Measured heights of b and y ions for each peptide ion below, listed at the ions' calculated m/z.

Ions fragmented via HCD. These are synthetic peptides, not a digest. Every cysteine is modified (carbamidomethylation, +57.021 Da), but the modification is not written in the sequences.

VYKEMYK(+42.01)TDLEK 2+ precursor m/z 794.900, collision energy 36
BEGIN PEAKS
* 147.113 989 y1+
* 263.139 200 b2+
* 276.155 230 y2+
* 389.239 310 y3+
* 504.266 579 y4+
* 520.277 260 b4+
* 605.314 899 y5+
* 775.420 679 y6+
* 938.483 999 y7+
* 1069.523 799 y8+
* 1198.566 859 y9+
* 1326.661 549 y10+
END PEAKS

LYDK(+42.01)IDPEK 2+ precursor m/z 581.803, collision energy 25
BEGIN PEAKS
* 147.113 60 y1+
* 276.155 10 y2+
* 277.155 230 b2+
* 373.208 400 y3+
* 392.182 60 b3+
* 443.729 70 y7++
* 488.235 200 y4+
* 525.261 220 y8++
* 562.287 120 b4+
* 601.319 170 y5+
* 675.371 70 b5+
* 771.425 120 y6+
* 790.398 150 b6+
* 886.452 999 y7+
* 887.451 160 b7+
* 1016.494 30 b8+
* 1049.515 260 y8+
END PEAKS

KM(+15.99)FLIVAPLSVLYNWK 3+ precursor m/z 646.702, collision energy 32
BEGIN PEAKS
* 147.113 170 y1+
* 276.138 50 b2+
* 333.192 140 y2+
* 374.725 80 b6++
* 410.243 130 b7++
* 447.235 270 y3+
* 458.770 70 b8++
* 536.290 120 b4+
* 560.313 320 y9++
* 595.832 50 y10++
* 610.298 480 y4+
* 649.374 579 b5+
* 723.382 619 y5+
* 748.443 490 b6+
* 819.480 999 b7+
* 822.451 250 y6+
* 909.483 879 y7+
* 1022.567 300 y8+
* 1119.620 400 y9+
* 1190.657 50 y10+
* 1215.717 40 b11+
END PEAKS

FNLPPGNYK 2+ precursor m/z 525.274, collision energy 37
BEGIN PEAKS
* 147.113 40 y1+
* 262.119 949 b2+
* 289.650 20 y5++
* 310.176 50 y2+
* 338.177 160 y6++
* 375.203 30 b3+
* 424.219 40 y3+
* 481.241 80 y4+
* 578.293 519 y5+
* 675.346 999 y6+
* 788.430 70 y7+
* 902.473 10 y8+
END PEAKS

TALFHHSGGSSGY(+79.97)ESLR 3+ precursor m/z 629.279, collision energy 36
BEGIN PEAKS
* 173.092 999 b2+
* 175.119 909 y1+
* 286.176 130 b3+
* 288.203 80 y2+
* 375.235 519 y3+
* 402.668 140 y6++
* 446.184 100 y7++
* 454.722 80 b9++
* 504.278 310 y4+
* 658.767 679 y12++
* 727.296 539 y13++
* 747.307 180 y5+
* 800.831 140 y14++
* 804.329 709 y6+
* 857.373 340 y15++
* 891.361 460 y7+
* 1035.414 140 y9+
* 1092.436 529 y10+
* 1179.468 899 y11+
* 1316.527 360 y12+
END PEAKS

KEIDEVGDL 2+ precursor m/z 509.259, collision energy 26
BEGIN PEAKS
* 132.102 629 y1+
* 247.129 290 y2+
* 258.145 30 b2+
* 304.150 120 y3+
* 357.687 30 b6++
* 371.229 150 b3+
* 386.198 20 b7++
* 403.219 70 y4+
* 486.256 100 b4+
* 615.298 450 b5+
* 647.288 20 y6+
* 714.367 490 b6+
* 771.388 250 b7+
* 886.415 999 b8+
END PEAKS

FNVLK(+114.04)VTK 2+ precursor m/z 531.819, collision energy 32
BEGIN PEAKS
* 147.113 110 y1+
* 248.160 160 y2+
* 262.119 999 b2+
* 347.229 170 y3+
* 351.729 10 y5++
* 361.187 200 b3+
* 401.263 20 y6++
* 458.285 20 y7++
* 474.271 20 b4+
* 589.367 480 y4+
* 702.451 759 y5+
* 716.409 20 b5+
* 801.519 679 y6+
* 815.477 20 b6+
* 915.562 270 y7+
END PEAKS

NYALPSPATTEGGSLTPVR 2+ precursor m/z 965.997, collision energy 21
BEGIN PEAKS
* 175.119 10 y1+
* 278.114 280 b2+
* 349.151 689 b3+
* 371.240 50 y3+
* 462.235 460 b4+
* 472.288 20 y4+
* 559.287 20 b5+
* 643.341 70 y13++
* 646.320 50 b6+
* 672.404 10 y6+
* 735.383 490 y15++
* 786.447 30 y8+
* 791.925 190 y16++
* 814.409 10 b8+
* 827.444 90 y17++
* 908.976 30 y18++
* 915.489 30 y9+
* 1016.537 30 y10+
* 1117.585 20 y11+
* 1145.547 10 b11+
* 1188.622 10 y12+
* 1285.675 130 y13+
* 1372.707 30 y14+
* 1459.706 10 b15+
* 1469.759 999 y15+
* 1560.754 20 b16+
* 1582.844 50 y16+
* 1653.881 20 y17+
END PEAKS

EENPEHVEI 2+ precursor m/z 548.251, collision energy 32
BEGIN PEAKS
* 132.102 509 y1+
* 259.092 390 b2+
* 261.145 60 y2+
* 362.187 170 y6++
* 373.135 80 b3+
* 497.272 390 y4+
* 626.314 100 y5+
* 723.367 999 y6+
* 736.290 50 b6+
* 835.358 70 b7+
* 837.410 350 y7+
* 964.401 100 b8+
* 966.453 50 y8+
END PEAKS

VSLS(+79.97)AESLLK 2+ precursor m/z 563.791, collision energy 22
BEGIN PEAKS
* 147.113 220 y1+
* 187.108 490 b2+
* 260.197 130 y2+
* 300.192 40 b3+
* 373.281 50 y3+
* 460.313 190 y4+
* 467.190 30 b4+
* 470.741 999 y8++
* 514.257 619 y9++
* 538.227 40 b5+
* 589.356 220 y5+
* 660.393 180 y6+
* 667.270 40 b6+
* 827.391 549 y7+
* 867.386 30 b8+
* 940.475 400 y8+
* 980.470 50 b9+
* 1027.507 480 y9+
END PEAKS

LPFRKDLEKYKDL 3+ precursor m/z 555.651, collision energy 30
BEGIN PEAKS
* 132.102 81 y1+
* 211.144 40 b2+
* 247.129 94 y2+
* 333.695 13 y5++
* 375.224 54 y3+
* 379.221 94 b6++
* 398.216 13 y6++
* 435.763 27 b7++
* 454.758 94 y7++
* 500.285 40 b8++
* 538.287 81 y4+
* 564.332 54 b9++
* 642.409 13 b5+
* 645.864 67 b10++
* 654.370 40 y10++
* 666.382 81 y5+
* 709.911 108 b11++
* 727.904 243 y11++
* 757.436 81 b6+
* 767.425 135 b12++
* 776.430 999 y12++
* 795.425 40 y6+
* 908.509 40 y7+
* 999.562 27 b8+
* 1127.657 13 b9+
END PEAKS

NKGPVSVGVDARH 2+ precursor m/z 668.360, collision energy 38
BEGIN PEAKS
* 156.077 110 y1+
* 243.145 280 b2+
* 300.167 240 b3+
* 312.178 20 y2+
* 383.215 829 y3+
* 496.288 30 b5+
* 498.242 60 y4+
* 518.780 40 y10++
* 547.291 40 y11++
* 597.310 50 y5+
* 611.339 100 y12++
* 654.332 480 y6+
* 753.400 170 y7+
* 840.432 569 y8+
* 939.501 170 y9+
* 953.505 30 b10+
* 1036.553 539 y10+
* 1093.575 999 y11+
END PEAKS

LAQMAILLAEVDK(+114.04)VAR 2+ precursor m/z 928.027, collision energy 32
BEGIN PEAKS
* 175.119 140 y1+
* 185.128 80 b2+
* 313.187 420 b3+
* 444.228 90 b4+
* 515.265 410 b5+
* 587.362 270 y4+
* 628.349 290 b6+
* 702.389 80 y5+
* 741.433 140 b7+
* 801.458 220 y6+
* 930.500 430 y7+
* 1001.537 929 y8+
* 1114.621 959 y9+
* 1227.706 999 y10+
* 1340.790 480 y11+
* 1411.827 220 y12+
* 1542.867 140 y13+
END PEAKS

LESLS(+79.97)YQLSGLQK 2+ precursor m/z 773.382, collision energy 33
BEGIN PEAKS
* 147.113 410 y1+
* 243.134 819 b2+
* 275.171 210 y2+
* 330.166 420 b3+
* 388.255 140 y3+
* 445.277 430 y4+
* 532.309 999 y5+
* 645.393 779 y6+
* 936.515 390 y8+
* 1103.513 220 y9+
* 1303.629 180 y11+
END PEAKS